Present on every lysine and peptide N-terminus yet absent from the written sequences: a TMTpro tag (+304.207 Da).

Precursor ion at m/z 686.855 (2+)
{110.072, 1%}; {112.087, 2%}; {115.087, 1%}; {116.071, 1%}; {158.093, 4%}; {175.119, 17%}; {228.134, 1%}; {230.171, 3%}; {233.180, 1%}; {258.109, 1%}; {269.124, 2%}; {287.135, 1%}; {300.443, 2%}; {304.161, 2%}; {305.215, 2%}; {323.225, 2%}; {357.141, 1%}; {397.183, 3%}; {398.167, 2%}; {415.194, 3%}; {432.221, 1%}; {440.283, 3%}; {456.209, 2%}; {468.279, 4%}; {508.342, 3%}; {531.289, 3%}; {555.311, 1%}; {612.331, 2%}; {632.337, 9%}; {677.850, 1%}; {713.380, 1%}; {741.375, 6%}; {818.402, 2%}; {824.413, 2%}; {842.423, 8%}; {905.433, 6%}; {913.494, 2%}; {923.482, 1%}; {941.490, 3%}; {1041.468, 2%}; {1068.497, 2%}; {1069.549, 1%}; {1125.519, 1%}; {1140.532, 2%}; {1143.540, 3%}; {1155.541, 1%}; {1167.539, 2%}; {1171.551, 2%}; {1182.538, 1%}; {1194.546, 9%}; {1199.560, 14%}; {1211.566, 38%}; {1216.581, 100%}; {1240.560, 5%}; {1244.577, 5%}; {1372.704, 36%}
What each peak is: y1 175.119, y2 304.161, y3 432.221, y4 531.289, y5 632.337, y7 818.402, y8 905.433, b1 468.279, b2 555.311, b3 612.331, b4 741.375, b5 842.423, b6 941.490, b7 1069.549, y1-NH3 158.093, y2-NH3 287.135, y3-NH3 415.194, b5-H2O 824.413, b6-H2O 923.482, a1 440.283, a4 713.380, a6 913.494, prec-H2O(2+) 677.850, prec 1372.704, imm R-NH3 112.087, whole tag 305.215
Leading candidate: YSGETVQER
Match confidence: high, 99%
Formula: C52[13C]7H94N14[15N]2O21; Theoretical neutral mass: 1371.6955 Da; Protein: Complex I assembly factor TIMMDC1, mitochondrial (TIMMDC1, Q9NPL8); Precursor neutral mass: 1371.695 Da; Residues whose order the peaks leave open: none

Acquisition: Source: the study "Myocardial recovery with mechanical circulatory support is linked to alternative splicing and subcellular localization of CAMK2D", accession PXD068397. Biological source: Homo sapiens. Peptides were produced with trypsin as the protease. Mass spectrometer: Q Exactive HF-X. Where isotope peaks gave a fragment's charge, it was converted to its singly charged m/z.